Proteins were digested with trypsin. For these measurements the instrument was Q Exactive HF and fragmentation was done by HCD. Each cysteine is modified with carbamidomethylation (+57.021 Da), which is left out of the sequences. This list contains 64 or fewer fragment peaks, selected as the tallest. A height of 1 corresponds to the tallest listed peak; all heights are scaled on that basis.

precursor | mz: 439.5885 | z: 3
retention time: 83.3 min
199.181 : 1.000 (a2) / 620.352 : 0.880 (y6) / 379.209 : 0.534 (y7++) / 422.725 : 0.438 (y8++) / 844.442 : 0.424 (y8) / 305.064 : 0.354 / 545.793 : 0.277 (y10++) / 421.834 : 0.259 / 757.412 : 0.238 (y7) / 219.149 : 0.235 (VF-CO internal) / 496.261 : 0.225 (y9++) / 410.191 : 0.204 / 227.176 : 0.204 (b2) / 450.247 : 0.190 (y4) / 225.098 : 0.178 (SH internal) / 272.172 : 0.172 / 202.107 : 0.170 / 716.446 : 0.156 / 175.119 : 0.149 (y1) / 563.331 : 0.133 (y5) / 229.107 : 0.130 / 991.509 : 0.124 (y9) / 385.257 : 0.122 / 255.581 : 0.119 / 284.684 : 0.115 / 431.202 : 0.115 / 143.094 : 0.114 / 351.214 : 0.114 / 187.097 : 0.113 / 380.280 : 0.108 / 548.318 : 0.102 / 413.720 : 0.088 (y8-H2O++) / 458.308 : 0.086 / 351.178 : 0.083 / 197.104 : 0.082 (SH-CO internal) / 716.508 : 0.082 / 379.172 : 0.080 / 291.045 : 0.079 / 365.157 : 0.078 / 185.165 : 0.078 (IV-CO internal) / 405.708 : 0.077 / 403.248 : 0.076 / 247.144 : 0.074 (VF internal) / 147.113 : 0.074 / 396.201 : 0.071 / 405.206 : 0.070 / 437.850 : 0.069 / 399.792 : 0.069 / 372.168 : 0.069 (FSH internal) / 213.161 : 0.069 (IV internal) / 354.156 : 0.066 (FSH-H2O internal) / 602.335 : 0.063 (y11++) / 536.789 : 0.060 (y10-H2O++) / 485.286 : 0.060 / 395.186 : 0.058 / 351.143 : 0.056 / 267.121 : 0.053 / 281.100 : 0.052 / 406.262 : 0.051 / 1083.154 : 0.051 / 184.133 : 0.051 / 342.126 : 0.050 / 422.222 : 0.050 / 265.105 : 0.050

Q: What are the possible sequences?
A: LIVFSHGLGAFR
Conf.: 0.99